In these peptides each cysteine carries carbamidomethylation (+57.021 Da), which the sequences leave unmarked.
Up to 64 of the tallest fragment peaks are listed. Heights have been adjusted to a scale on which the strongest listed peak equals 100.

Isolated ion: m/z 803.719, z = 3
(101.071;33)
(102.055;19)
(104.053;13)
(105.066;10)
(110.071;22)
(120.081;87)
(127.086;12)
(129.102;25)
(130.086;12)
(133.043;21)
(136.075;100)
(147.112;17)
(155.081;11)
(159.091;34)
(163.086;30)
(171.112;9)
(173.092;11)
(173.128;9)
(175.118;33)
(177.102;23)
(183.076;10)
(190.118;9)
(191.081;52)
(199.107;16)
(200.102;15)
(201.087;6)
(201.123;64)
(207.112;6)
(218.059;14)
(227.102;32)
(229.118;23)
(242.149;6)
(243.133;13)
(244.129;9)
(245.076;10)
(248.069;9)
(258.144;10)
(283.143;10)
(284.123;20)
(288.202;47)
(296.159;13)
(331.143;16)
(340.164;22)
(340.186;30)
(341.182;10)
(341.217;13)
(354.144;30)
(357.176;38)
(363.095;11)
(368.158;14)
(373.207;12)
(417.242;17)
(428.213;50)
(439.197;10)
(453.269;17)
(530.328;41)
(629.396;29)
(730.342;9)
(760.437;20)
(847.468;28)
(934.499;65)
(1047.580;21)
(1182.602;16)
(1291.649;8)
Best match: DLQAICGLSCDELSSMVLELR (0.99)
Calculated mass: 2408.1386 Da | Share of listed intensity explained: 42% | Cleavages seen: 13 of 20 | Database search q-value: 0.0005 | Protein: Thrombospondin-1 (Thbs1, A0A0G2JV24) | Position in protein: 266-286 | Neutral mass: 2408.135 Da | Order not shown by the fragments: D1-L2, I5-C10, D11-E12
Peak assignments: 175.12 -> y1, 288.20 -> y2, 417.24 -> y3, 530.33 -> y4, 629.40 -> y5, 760.44 -> y6, 847.47 -> y7, 934.50 -> y8, 1047.58 -> y9, 1291.65 -> y11, 229.12 -> b2, 357.18 -> b3, 428.21 -> b4, 201.12 -> a2, 258.14 -> int GLS, 331.14 -> int ICG, 363.10 -> int SCD, 101.07 -> Imm-Q, 102.06 -> Imm-E, 104.05 -> Imm-M, 133.04 -> Imm-C(cam)

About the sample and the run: The sample originates from Rattus norvegicus. Sample conditions: method: nanoLC-MS/MS, data-dependent acquisition, label-free. The digest was prepared with trypsin.